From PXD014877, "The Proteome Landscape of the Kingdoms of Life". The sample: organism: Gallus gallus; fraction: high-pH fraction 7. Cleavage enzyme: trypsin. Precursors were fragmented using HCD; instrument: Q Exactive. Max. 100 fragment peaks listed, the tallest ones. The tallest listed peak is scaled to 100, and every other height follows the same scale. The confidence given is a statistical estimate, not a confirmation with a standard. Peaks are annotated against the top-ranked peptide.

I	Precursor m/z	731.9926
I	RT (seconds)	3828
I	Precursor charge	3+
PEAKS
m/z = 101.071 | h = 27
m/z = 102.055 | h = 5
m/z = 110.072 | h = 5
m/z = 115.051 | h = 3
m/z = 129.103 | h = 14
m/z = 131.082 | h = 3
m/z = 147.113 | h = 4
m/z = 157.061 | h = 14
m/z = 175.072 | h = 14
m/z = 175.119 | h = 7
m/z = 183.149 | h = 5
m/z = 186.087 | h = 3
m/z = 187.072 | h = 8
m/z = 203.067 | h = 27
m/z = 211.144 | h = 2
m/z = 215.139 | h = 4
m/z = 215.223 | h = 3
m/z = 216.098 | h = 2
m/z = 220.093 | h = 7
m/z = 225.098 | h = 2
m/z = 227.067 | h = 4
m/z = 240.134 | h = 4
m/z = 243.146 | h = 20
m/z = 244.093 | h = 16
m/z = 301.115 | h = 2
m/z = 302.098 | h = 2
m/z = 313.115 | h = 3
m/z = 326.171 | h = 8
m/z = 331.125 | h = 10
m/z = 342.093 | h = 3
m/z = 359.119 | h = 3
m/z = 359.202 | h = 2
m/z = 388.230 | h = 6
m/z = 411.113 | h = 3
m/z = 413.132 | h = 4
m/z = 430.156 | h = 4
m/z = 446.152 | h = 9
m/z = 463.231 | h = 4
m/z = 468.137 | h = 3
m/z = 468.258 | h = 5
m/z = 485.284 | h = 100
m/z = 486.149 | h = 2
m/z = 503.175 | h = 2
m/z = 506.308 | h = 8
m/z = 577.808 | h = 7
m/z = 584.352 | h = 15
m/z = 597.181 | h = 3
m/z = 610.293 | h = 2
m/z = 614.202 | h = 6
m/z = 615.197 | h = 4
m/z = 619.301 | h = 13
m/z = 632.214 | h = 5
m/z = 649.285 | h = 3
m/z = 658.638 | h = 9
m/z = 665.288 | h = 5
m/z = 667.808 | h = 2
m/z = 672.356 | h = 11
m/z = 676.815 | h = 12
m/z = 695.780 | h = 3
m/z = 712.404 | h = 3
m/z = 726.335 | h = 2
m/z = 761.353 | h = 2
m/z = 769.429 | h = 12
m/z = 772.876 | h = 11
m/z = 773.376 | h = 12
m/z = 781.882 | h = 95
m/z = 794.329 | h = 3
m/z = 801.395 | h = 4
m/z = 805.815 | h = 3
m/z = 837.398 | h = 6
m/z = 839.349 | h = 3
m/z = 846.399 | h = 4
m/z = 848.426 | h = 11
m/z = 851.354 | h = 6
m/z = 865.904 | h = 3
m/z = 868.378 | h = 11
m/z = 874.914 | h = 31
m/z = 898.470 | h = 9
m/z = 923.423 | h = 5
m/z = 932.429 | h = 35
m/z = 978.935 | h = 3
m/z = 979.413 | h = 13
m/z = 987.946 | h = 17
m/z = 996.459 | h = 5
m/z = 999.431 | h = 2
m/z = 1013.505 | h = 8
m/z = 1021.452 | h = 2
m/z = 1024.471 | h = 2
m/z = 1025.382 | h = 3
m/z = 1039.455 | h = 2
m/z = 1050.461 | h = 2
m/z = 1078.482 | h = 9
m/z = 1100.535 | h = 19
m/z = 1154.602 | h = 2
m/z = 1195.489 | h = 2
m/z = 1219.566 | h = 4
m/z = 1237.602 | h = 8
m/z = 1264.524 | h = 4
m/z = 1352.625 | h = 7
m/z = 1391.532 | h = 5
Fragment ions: 175.119 (y1 +R), 388.230 (y4 +GGV), 485.284 (y5 +P), 243.146 (y5++), 584.352 (y6 +V), 712.404 (y7 +Q), 769.429 (y8 +G), 898.470 (y9 +E), 1013.505 (y10 +D), 1100.535 (y11 +S), 1237.602 (y12 +H), 619.301 (y12++), 1352.625 (y13 +D), 676.815 (y13++), 781.882 (y15++ +PI), 846.399 (y16++ +E), 874.914 (y17++ +G), 932.429 (y18++ +D), 996.459 (y19++ +Q), 203.067 (b2 +SD), 331.125 (b3 +Q), 446.152 (b4 +D), 503.175 (b5 +G), 632.214 (b6 +E), 805.815 (b15++), 468.258 (y5-NH3), 610.293 (y12-H2O++), 667.808 (y13-H2O++), 772.876 (y15-H2O++), 773.376 (y15-NH3++), 837.398 (y16-H2O++), 865.904 (y17-H2O++), 923.423 (y18-H2O++), 987.946 (y19-NH3++), 313.115 (b3-H2O), 486.149 (b5-NH3), 614.202 (b6-H2O), 615.197 (b6-NH3), 175.072 (a2), 115.051 (int GG), 183.149 (int PI-CO), 186.087 (int GQ), 187.072 (int GE), 211.144 (int PI), 216.098 (int DQ-CO), 225.098 (int HS), 244.093 (int DQ), 301.115 (int QDG), 302.098 (int DGE), 326.171 (int PID), 359.119 (int DQD), 430.156 (int QDGE), 463.231 (int PIDH), 665.288 (int PIDHSD), 101.071 (immonium Q), 102.055 (immonium E), 110.072 (immonium H)
Likeliest peptide: SDQDGEPIDHSDEGQVPGGVR (0.99)
Elemental formula: C88H136N28O38
Mass error: -0.5 ppm
Share of listed intensity explained: 76%
Bond coverage: 16 of 20
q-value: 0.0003
Protein: Zinc finger protein 407 (ZNF407, A0A8V0XA53)
Position in protein: 1393-1413